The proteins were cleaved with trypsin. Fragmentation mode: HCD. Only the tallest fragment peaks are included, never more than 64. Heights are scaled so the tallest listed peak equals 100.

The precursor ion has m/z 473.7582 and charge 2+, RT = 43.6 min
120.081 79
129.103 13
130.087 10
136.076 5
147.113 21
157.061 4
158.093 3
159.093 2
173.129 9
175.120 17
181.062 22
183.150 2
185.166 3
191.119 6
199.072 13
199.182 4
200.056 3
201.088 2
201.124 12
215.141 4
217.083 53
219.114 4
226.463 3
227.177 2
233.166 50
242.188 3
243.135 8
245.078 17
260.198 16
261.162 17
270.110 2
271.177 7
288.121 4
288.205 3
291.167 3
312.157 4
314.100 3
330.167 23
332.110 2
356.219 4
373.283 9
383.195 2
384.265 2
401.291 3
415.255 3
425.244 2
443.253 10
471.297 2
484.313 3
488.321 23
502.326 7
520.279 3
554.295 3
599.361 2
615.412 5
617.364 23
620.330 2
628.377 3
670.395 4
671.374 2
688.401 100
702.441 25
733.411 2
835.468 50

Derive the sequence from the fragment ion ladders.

Precursor m/z = 473.7582, charge = 2+, neutral mass = 945.502 Da.

y series (read from the C-terminus; start 19.018, water plus a proton):
y1 147.113: +128.095 = K
y2 260.198: +113.085 = L/I
y3 373.283: +113.085 = L/I
y4 502.326: +129.043 = E
y5 615.412: +113.086 = L/I
y6 702.441: +87.029 = S
Gap from the last y ion to MH+: 244.07 = possibly D + E (order not shown)

b ions in order from the N-terminus, measured from a proton (1.007):
b2 245.078: +244.071 = possibly D + E, or M(+15.99) + P (order not shown)
b3 332.110: +87.032 = S

Sequence with mass gaps: (244.071 Da)SLELLK. L is written for L/I.

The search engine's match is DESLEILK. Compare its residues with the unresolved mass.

244.071: DE, 244.070 by calculation
Total: 945.502 Da calculated, 945.502 Da from the precursor.

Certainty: very strong
Fragment annotation:
129.103 y1-H2O
130.087 y1-NH3
147.113 y1
217.083 a2
242.188 y2-H2O
245.078 b2
260.198 y2
312.157 int. ESL-H2O
314.100 b3-H2O
330.167 int. ESL
332.110 b3
356.219 int. LEI
373.283 y3
443.253 int. SLEI
484.313 y4-H2O
502.326 y4
615.412 y5
702.441 y6